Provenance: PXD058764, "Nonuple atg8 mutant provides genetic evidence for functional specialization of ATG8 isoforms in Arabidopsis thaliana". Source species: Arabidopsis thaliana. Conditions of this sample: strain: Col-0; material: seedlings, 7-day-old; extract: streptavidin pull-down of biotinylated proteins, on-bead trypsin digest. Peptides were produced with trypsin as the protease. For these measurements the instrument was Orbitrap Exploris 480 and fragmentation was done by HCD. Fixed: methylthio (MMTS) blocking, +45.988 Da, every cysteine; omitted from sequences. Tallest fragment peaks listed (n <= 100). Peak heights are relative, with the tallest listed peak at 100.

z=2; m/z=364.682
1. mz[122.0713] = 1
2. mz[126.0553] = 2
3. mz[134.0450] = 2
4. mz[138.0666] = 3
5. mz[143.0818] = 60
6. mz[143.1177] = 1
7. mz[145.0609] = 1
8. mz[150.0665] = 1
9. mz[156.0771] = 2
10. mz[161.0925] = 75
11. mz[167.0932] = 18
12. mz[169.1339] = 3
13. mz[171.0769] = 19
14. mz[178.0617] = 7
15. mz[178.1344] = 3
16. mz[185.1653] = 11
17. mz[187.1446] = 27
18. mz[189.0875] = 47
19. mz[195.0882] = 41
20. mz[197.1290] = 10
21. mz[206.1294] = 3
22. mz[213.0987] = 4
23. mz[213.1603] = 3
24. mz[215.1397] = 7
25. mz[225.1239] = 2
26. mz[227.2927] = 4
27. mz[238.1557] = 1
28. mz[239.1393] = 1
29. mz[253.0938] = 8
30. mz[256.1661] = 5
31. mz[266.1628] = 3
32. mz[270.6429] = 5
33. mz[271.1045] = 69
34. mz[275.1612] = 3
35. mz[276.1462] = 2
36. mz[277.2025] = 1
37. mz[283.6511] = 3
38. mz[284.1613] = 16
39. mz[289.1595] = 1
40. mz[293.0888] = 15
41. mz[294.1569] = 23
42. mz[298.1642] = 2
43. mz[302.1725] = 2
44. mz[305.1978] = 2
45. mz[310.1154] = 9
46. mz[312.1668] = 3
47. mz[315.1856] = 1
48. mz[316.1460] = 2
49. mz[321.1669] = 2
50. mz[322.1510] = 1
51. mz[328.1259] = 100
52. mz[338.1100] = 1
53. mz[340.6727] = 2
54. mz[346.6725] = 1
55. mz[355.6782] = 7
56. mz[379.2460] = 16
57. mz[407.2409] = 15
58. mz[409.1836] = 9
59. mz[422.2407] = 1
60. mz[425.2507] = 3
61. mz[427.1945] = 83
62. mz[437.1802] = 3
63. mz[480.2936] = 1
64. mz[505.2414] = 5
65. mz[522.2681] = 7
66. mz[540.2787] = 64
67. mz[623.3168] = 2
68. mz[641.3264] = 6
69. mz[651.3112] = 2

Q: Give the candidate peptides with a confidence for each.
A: STLVGHD
Assignment confidence: 0.99

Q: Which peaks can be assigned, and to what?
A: y1 (134.05) | y2 (271.10) | y3 (328.13) | y4 (427.19) | y5 (540.28) | y5 2+ (270.64) | y6 (641.33) | y6 2+ (321.17) | b2 (189.09) | b3 (302.17) | b6 2+ (298.16) | y2-H2O (253.09) | y3-H2O (310.12) | y4-H2O (409.18) | y5-H2O (522.27) | y6-H2O (623.32) | b2-H2O (171.08) | b3-H2O (284.16) | b6-H2O 2+ (289.16) | a2 (161.09) | parent-H2O 2+ (355.68) | int. GH-CO (167.09) | int. LV-CO (185.17) | int. TL-CO (187.14) | int. GH (195.09) | int. TL-H2O (197.13) | int. LV (213.16) | int. TL (215.14) | int. VGH (294.16) | int. LVGH (407.24)

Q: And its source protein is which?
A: Streptavidin (P22629, Streptomyces avidinii), residues 146 to 152.